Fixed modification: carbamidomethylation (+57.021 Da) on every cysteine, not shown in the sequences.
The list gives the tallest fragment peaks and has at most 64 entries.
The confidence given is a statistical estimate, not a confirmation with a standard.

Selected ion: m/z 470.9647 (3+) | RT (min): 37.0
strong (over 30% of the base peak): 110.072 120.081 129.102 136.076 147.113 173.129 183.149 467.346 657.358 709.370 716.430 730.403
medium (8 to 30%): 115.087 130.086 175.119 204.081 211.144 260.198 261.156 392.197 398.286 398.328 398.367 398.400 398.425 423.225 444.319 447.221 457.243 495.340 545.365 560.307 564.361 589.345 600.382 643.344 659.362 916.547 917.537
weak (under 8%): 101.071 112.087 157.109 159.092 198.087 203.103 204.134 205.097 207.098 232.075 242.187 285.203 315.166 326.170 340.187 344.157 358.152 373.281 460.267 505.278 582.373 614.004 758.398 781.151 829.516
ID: RKPISLGNTAILK, 99%
Modifications: none | Elemental formula: C63H115N19O17 | Error: +0.3 ppm | Protein match: ATP synthase subunit d, mitochondrial (G4LYX7) | Location: 153-165
Fragment ions:
147.113: y1
260.198: y2
373.281: y3
444.319: y4
545.365: y5
716.430: y7
829.516: y8
916.547: y9
285.203: b2
495.340: b4
582.373: b5
129.102: y1-H2O
130.086: y1-NH3
242.187: y2-H2O
564.361: b5-H2O
467.346: a4
344.157: internal GNTA
112.087: Imm-R-NH3

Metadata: The sample is from Schistosoma mansoni. Experimental condition: material: esophageal fragment; time: adult, 45 days after mouse infection. Digestion protease: trypsin.